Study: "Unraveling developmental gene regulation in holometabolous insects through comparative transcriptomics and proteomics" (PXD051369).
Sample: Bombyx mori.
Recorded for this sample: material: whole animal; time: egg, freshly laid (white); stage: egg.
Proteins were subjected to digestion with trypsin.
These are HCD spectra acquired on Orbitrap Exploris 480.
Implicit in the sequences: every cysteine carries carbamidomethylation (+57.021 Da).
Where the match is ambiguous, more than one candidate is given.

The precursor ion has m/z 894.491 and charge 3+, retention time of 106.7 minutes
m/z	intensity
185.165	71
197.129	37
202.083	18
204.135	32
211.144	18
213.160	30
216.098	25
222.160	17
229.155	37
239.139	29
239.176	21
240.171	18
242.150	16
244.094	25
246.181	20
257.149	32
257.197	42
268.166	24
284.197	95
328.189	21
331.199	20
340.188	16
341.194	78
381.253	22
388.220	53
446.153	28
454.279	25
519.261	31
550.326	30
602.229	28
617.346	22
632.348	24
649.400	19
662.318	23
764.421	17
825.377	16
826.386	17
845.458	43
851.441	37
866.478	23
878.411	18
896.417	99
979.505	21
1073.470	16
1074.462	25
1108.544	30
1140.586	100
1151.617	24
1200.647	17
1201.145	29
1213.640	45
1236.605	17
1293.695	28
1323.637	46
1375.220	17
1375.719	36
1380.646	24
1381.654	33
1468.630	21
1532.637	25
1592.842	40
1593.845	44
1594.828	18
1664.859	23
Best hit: KKPVALLMHGLLGSADDW[+3.9949]LLMGPSK (long shot)
Fragment ions: 388.220 (y4); 1323.637 (y12); 257.197 (b2); 1381.654 (y13 M+1); 519.261 (y5); 632.348 (y6); 1380.646 (y13); 662.318 (y12++); 331.199 (y3); 240.171 (b2-NH3); 1236.605 (y11)